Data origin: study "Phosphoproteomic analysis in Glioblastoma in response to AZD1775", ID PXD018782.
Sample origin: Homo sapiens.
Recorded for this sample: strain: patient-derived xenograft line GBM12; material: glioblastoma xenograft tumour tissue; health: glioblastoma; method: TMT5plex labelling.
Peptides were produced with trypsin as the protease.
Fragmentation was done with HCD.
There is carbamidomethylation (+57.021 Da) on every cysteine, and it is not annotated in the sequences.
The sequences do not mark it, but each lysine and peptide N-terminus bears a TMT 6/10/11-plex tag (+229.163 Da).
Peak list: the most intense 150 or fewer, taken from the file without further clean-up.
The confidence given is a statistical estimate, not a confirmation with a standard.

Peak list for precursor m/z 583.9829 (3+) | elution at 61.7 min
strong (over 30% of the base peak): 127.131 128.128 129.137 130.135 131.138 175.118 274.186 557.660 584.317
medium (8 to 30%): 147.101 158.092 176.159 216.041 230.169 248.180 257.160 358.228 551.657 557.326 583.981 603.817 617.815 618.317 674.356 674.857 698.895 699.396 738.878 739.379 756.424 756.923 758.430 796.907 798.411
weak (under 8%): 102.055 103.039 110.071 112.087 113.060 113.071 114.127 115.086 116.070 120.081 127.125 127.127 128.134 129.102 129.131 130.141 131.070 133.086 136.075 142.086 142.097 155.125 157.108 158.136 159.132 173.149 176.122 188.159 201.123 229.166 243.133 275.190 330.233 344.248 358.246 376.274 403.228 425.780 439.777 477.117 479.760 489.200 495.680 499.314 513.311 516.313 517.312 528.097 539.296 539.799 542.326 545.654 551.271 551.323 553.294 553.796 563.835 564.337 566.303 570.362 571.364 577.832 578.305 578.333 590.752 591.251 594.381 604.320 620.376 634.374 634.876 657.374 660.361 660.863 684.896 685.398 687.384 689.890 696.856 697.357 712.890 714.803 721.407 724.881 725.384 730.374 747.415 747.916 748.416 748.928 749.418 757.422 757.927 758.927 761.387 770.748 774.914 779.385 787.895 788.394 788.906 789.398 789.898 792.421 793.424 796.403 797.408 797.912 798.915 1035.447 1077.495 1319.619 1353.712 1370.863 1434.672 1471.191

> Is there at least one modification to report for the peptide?
Yes, specifically phosphorylation on Y3.

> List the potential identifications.
QKY[+79.9663]FELEVR [near certain, 99%]

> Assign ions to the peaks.
  175.118 y1
  274.186 y2
  403.228 y3
  516.313 y4
  792.421 y6
  1035.447 y7
  696.856 y8²⁺
  358.228 b1
  358.246 b2²⁺
  479.760 b3²⁺
  553.294 b4²⁺
  617.815 b5²⁺
  674.356 b6²⁺
  738.878 b7²⁺
  157.108 y1-H2O
  158.092 y1-NH3
  257.160 y2-NH3
  330.233 a1
  551.323 p-H3PO4³⁺
  578.305 p-NH3³⁺
  583.981 p³⁺
  102.055 imm E
  112.087 imm R-NH3
  120.081 imm F
  136.075 imm Y
  216.041 imm Y(ph)
  230.169 tag ion
  127.125 reporter
  127.127 reporter
  127.131 reporter
  128.128 reporter
  128.134 reporter
  129.131 reporter
  129.137 reporter
  130.135 reporter
  130.141 reporter
  131.138 reporter
  176.122 y1 isotope
  275.190 y2 isotope
  517.312 y4 isotope
  553.796 b4²⁺ isotope
  618.317 b5²⁺ isotope
  674.857 b6²⁺ isotope
  739.379 b7²⁺ isotope
  793.424 y6 isotope